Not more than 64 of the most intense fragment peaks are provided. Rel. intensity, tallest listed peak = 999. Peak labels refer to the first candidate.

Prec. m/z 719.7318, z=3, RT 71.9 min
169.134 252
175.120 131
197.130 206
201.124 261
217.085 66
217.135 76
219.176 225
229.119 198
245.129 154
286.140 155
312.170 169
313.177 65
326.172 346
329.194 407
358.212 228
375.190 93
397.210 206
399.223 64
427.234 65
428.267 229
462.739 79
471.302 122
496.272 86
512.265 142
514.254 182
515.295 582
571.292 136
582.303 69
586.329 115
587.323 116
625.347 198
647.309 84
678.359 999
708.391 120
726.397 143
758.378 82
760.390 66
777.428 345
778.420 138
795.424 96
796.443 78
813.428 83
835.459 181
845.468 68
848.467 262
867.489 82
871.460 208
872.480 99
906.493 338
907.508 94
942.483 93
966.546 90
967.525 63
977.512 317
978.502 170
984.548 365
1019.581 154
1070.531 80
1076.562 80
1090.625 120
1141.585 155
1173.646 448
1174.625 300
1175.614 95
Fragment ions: 175.120 y1 | 329.194 y3 | 428.267 y4 | 515.295 y5 | 678.359 y6 | 777.428 y7 | 848.467 y8 | 977.512 y9 | 1173.646 y11 | 587.323 y11++ | 229.119 b2 | 514.254 b4 | 758.378 b6 | 871.460 b7 | 984.548 b8 | 312.170 y3-NH3 | 427.234 b7-H2O++ | 966.546 b8-H2O | 967.525 b8-NH3 | 813.428 b14-NH3++ | 906.493 b16-NH3++ | 201.124 a2 | 169.134 int(PV-CO) | 197.130 int(PV) | 217.135 int(PF-CO) | 245.129 int(PF) | 286.140 int(EK[+27.9949]) | 326.172 int(PVE) | 358.212 int(PFL) | 397.210 int(PVEA) | 399.223 int(LEK[+27.9949]) | 471.302 int(PFLL)
Candidate peptides:
#1 DLEK[+27.9949]PFLLPVEAVYSVPGR (moderate, 80%)
#2 [+27.9949]-DLEKPFLLPVEAVYSVPGR (very weak, 5%)
The site of the modification is ambiguous.
Protein match: Elongation factor Tu, mitochondrial (TUFM, P49411) | Position in protein: 256-274 | Protein's organism: Homo sapiens

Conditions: Sample organism: Homo sapiens. Recorded for this sample: material: kidney biopsy, formalin-fixed paraffin-embedded; clinical group: focal segmental glomerulosclerosis (children). Digestion enzyme: trypsin. Run on Q Exactive HF, fragmented with HCD.